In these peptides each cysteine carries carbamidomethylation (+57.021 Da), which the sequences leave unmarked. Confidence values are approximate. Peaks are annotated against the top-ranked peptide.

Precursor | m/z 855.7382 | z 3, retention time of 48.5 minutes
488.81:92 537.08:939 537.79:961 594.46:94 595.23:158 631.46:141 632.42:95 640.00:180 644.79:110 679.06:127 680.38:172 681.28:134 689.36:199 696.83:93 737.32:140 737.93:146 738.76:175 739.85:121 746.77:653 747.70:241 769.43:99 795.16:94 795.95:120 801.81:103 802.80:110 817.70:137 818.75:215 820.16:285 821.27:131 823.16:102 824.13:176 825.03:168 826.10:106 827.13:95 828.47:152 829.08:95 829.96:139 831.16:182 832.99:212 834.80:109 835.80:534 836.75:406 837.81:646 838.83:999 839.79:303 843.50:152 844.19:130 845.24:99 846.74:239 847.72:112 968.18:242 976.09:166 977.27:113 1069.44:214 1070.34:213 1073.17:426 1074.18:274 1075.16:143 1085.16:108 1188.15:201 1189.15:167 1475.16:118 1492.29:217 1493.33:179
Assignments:
| m/z | ion |
|---|---|
| 679.06 | y5 |
| 976.09 | y8 +PTV |
| 1073.17 | y9 +P |
| 537.08 | y9 2+ |
| 1188.15 | y10 +D |
| 594.46 | y10 2+ |
| 846.74 | y14 2+ |
| 968.18 | y16 2+ +NK |
| 769.43 | y19 3+ +LEE |
| 689.36 | b11 2+ |
| 1492.29 | b12 +D |
| 746.77 | b12 2+ |
| 795.16 | b13 2+ +P |
| 843.50 | b14 2+ +P |
| 837.81 | y14-H2O 2+ |
| 834.80 | b14-H2O 2+ |
| 977.27 | y8 isotope |
| 1074.18 | y9 isotope |
| 1189.15 | y10 isotope |
| 1493.33 | b12 isotope |
Shortlist:
1. QMLEENKEYIVDPPTVETCNR [highly likely]
PTMs: only the fixed ones | Formula: C108H173N29O39S2 | Theoretical neutral mass: 2564.1887 Da | Error: +1.6 ppm | Bonds covered: 8 of 20 | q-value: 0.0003

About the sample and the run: The peptides come from proteins digested with trypsin. Note that fragmentation was by CID. Fragment tolerance: 0.5 m/z.